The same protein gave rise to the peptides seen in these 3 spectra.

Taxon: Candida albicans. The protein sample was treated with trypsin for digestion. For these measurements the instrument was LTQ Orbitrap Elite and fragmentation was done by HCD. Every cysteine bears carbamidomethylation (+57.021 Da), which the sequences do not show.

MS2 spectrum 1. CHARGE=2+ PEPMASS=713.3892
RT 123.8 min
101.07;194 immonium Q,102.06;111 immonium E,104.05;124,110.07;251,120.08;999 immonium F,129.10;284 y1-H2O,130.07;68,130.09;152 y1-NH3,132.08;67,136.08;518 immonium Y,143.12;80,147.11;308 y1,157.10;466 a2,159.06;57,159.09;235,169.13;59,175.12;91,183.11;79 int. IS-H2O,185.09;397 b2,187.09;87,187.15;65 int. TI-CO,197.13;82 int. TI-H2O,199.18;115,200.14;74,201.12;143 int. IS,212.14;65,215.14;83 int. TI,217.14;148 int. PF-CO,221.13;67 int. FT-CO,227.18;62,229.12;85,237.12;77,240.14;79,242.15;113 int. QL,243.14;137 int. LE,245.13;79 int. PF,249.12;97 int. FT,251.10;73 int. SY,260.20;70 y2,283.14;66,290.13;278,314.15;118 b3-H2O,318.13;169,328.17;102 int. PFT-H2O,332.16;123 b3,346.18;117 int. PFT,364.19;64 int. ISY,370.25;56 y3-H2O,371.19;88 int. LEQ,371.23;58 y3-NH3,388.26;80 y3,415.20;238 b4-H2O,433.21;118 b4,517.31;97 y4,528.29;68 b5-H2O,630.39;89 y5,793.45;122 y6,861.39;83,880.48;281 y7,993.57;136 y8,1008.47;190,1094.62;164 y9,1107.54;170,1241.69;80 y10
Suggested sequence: SPFTISYLEQLK
Conf.: 99%

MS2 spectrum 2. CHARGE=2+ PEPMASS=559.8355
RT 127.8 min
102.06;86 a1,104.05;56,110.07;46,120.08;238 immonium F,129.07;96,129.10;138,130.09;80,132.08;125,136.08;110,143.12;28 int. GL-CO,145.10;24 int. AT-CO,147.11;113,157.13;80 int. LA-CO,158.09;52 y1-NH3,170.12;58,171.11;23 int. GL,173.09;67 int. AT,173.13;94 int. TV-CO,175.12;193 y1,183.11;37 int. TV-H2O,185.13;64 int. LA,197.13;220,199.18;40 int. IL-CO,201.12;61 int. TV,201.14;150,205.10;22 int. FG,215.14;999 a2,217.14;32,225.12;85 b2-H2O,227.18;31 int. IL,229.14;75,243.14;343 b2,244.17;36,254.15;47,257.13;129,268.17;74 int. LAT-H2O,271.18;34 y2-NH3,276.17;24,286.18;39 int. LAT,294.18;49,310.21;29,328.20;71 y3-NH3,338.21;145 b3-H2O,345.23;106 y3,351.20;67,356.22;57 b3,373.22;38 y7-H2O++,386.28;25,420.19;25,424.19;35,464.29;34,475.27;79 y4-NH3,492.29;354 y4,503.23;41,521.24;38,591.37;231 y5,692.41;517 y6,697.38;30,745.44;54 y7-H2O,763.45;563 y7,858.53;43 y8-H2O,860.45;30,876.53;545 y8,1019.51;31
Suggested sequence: EILATVFGLR
Conf.: 99%

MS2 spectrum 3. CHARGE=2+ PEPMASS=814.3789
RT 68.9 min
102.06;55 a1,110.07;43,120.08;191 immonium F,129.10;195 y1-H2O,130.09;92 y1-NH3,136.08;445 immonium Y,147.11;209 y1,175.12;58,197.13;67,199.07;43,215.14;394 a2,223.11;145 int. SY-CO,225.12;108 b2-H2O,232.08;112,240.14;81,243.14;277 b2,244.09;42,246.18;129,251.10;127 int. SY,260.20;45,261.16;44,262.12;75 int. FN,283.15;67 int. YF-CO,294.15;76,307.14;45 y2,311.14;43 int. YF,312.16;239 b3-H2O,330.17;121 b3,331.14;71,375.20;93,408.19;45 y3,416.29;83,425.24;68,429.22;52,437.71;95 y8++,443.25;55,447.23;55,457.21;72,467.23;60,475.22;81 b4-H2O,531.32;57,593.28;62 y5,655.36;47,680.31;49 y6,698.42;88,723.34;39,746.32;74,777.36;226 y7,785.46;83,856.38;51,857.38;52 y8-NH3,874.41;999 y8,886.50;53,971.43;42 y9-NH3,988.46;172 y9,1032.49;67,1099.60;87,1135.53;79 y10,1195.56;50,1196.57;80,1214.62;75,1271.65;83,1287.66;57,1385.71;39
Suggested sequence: ELSYFNPPSGQTCK
Conf.: 99%

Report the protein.
ATP-binding cassette transporter (SNQ2, A0A1D8PQ95).

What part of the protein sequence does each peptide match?
EILATVFGLR (266-275), SPFTISYLEQLK (474-485), ELSYFNPPSGQTCK (1391-1404).

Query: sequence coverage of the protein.
Residue count: 36 covered of 1495 total (2%).